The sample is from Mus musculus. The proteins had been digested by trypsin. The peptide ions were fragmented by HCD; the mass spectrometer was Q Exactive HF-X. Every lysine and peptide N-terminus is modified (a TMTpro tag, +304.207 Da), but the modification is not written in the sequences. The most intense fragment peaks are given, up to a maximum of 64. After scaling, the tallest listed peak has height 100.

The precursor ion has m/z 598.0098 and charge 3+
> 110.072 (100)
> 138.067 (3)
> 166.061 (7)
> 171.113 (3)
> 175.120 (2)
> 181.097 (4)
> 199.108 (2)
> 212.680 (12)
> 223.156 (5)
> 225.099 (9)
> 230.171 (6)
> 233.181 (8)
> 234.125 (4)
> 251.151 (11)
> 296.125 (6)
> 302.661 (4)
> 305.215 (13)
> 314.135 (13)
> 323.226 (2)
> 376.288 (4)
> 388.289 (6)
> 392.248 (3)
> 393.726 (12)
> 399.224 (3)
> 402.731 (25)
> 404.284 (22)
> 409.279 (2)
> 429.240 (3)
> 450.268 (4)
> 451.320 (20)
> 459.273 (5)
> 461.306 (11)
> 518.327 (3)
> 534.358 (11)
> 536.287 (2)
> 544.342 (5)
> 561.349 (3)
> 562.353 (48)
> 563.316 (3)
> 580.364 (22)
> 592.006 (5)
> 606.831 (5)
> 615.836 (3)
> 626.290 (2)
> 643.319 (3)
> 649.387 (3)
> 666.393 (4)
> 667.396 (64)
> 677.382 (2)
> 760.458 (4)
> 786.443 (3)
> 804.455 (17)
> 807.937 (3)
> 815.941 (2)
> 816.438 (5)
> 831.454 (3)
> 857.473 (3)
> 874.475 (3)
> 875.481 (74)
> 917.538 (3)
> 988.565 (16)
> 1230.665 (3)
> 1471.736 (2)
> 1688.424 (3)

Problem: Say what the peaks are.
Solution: 110.072 imm(H) | 171.113 int(TP-CO) | 181.097 int(TP-H2O) | 199.108 int(TP) | 223.156 int(IH-CO) | 225.099 int(HS) | 251.151 int(IH) | 296.125 int(PTD-H2O) | 305.215 whole tag | 314.135 int(PTD) | 376.288 a1 | 393.726 y4-H2O²⁺ | 402.731 y4²⁺ | 404.284 b1 | 450.268 y5-H2O²⁺ | 451.320 y1 | 459.273 y5²⁺ | 461.306 b2 | 534.358 a3 | 544.342 b3-H2O | 562.353 b3 | 563.316 b8²⁺ | 580.364 y2 | 592.006 parent-H2O³⁺ | 606.831 b9²⁺ | 615.836 y8²⁺ | 649.387 y3-H2O | 667.396 y3 | 760.458 b5 | 786.443 y4-H2O | 804.455 y4 | 857.473 b6-H2O | 875.481 b6 | 917.538 y5 | 988.565 b7 | 1230.665 y8

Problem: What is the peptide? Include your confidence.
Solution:
1. VGTPTDIHSEK (secure)

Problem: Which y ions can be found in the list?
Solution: y1, y2, y3, y4, y5 and y8.

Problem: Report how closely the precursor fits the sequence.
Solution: From the calculated m/z, 598.0081, an error of +2.9 ppm follows.

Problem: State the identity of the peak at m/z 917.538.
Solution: The identity of the m/z 917.538 peak is y5: the last 5 residues (IHSEK), charge 1+.